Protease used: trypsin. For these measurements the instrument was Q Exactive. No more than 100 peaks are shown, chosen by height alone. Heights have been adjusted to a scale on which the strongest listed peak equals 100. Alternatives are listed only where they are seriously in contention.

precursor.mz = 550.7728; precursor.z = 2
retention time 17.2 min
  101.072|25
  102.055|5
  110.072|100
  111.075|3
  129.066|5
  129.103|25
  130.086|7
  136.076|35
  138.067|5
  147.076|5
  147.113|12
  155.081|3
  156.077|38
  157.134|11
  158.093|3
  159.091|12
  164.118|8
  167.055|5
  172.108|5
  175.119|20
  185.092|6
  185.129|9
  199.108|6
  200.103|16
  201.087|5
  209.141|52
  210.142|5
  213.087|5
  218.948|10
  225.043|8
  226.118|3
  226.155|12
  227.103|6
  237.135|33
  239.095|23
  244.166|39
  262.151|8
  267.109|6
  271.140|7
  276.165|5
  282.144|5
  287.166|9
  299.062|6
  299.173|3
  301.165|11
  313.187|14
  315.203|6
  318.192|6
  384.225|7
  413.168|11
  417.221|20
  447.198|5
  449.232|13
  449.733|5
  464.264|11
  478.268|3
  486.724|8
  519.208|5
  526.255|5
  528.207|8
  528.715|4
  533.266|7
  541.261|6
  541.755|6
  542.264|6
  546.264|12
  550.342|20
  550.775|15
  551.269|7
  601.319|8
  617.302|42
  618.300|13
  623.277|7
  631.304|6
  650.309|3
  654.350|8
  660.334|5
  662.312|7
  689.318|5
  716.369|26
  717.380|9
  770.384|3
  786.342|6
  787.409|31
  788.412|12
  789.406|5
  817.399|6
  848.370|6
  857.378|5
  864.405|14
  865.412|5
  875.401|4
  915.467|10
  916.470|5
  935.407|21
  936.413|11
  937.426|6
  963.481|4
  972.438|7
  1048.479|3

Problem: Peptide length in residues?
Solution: Residues: 10.

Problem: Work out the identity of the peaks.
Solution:
m/z 147.113: y1 +K
m/z 244.166: y2 +P
m/z 315.203: y3 +A
m/z 478.268: y4 +Y
m/z 650.309: y6 +GD
m/z 864.405: y8 +VD
m/z 963.481: y9 +V
m/z 237.135: b2 +HV
m/z 623.277: b6
m/z 786.342: b7 +Y
m/z 857.378: b8 +A
m/z 129.103: y1-H2O
m/z 130.086: y1-NH3
m/z 226.155: y2-H2O
m/z 318.192: b3-H2O
m/z 209.141: a2
m/z 550.775: precursor^2
m/z 110.072: immonium H
m/z 136.076: immonium Y
m/z 111.075: immonium H+i
m/z 210.142: a2+i
m/z 865.412: y8+i

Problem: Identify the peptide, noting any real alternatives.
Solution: HVVDGDYAPK
Confidence: 99%
Probably co-isolated: LAQAVAEGANR/2 at m/z 550.30, with y1 175.119, b2 185.129, b3 313.187, b4 384.225, y4 417.221, y5 546.264, y6 617.302, y7 716.369, y8 787.409, y9 915.467